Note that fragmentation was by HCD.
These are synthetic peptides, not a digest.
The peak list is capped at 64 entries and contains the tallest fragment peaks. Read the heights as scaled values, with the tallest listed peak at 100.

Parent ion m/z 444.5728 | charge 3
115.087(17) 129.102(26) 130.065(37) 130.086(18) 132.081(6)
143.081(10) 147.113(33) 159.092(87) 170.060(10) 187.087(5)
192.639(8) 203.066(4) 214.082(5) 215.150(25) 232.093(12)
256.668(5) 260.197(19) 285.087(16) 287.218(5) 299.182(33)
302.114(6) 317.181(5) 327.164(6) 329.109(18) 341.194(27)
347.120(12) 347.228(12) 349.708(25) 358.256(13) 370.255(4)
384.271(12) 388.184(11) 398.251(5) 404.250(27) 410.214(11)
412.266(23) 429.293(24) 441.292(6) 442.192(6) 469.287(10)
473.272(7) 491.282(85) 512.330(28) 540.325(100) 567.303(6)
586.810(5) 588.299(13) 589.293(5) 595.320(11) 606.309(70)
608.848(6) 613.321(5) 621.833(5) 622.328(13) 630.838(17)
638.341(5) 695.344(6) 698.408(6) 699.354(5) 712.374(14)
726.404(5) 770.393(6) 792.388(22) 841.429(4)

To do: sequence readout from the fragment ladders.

The precursor ion (m/z 444.5728, charge 3+) has a neutral mass of 1330.697 Da.

Starting from water plus a proton (19.018), the y series reads from the C-terminus:
y1 147.113: +128.095 = K
y2 260.197: +113.084 = L/I
y3 347.228: +87.031 = S
y4 404.250: +57.022 = G
y5 491.282: +87.032 = S
y6 606.309: +115.027 = D
y7 792.388: +186.079 = W
How far from the last y ion to MH+? 539.32 = an unresolved gap

From the N-terminus, the b series, with one proton (1.007) as its origin:
b2 143.081: +142.074 = perhaps A + A
b3 299.182: +156.101 = R
b4 412.266: +113.084 = L/I
b5 540.325: +128.059 = Q
b6 726.404: +186.079 = W
b7 841.429: +115.025 = D

Reading, N- to C-terminus: {142.074}RLQWDSGSLK (unresolved stretches are given as masses). Leu and Ile weigh the same, so both are written L.

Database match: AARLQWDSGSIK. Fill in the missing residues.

142.074 Da is AA, whose residues add up to 142.074.
Peptide mass: 1330.699 Da (calculated).

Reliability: 0.99
Assigned peaks: 115.087: a2, 129.102: y1-H2O, 130.086: y1-NH3, 143.081: b2, 147.113: y1, 159.092: imm(W), 203.066: DS internal, 214.082: SGS-H2O internal, 232.093: SGS internal, 260.197: y2, 299.182: b3, 302.114: WD internal, 347.120: DSGS internal, 347.228: y3, 384.271: a4, 388.184: y7-NH3²⁺, 398.251: RLQ internal, 404.250: y4, 412.266: b4, 469.287: ARLQ internal, 473.272: y5-H2O, 491.282: y5, 512.330: a5, 540.325: b5, 586.810: y10-NH3²⁺, 588.299: y6-H2O, 595.320: y10²⁺, 606.309: y6, 621.833: y11-H2O²⁺, 622.328: y11-NH3²⁺, 630.838: y11²⁺, 698.408: a6, 726.404: b6, 792.388: y7, 841.429: b7